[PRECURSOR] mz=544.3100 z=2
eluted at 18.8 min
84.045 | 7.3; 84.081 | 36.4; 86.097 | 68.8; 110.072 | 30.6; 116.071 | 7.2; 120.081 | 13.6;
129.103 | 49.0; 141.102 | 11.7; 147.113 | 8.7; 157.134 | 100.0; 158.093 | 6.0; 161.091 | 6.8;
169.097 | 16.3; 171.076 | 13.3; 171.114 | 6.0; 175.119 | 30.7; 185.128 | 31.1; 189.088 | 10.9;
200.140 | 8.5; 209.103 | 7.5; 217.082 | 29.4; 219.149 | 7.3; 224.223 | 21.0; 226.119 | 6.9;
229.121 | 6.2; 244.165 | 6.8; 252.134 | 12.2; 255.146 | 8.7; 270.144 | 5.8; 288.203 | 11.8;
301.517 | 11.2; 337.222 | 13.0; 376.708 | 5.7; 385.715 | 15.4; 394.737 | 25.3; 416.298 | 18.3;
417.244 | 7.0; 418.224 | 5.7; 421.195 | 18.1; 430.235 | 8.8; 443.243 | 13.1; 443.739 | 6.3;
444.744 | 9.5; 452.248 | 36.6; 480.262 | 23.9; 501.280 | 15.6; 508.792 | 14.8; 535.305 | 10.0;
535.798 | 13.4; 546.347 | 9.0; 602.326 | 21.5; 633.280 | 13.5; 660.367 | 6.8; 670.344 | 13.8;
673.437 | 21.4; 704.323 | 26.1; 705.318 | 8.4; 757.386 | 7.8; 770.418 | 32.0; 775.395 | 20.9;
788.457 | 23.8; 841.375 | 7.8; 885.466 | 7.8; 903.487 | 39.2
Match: ALDDKELRK
How sure: near certain, 99%
Mods: none; Molecular formula: C46H82N14O16; Calculated monoisotopic mass: 1086.6033 Da; Matched intensity: 48%; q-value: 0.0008; Neutral mass: 1086.605 Da
Interpreted peaks: 84.045 imm(E-H2O), 84.081 imm(K-NH3), 86.097 imm(L/I), 129.103 y1-H2O, 147.113 y1, 157.134 a2, 185.128 b2, 337.222 y5++, 394.737 y6++, 416.298 y3, 443.243 y7-H2O++, 443.739 y7-NH3++, 452.248 y7++, 508.792 y8++, 535.305 prec-H2O++, 535.798 prec-NH3++, 673.437 y5, 788.457 y6, 903.487 y7

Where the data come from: The material is from Streptomyces peucetius subsp. caesius. Enzymatic digestion was performed using trypsin. Fragmentation was carried out by HCD, with Q Exactive HF as the instrument.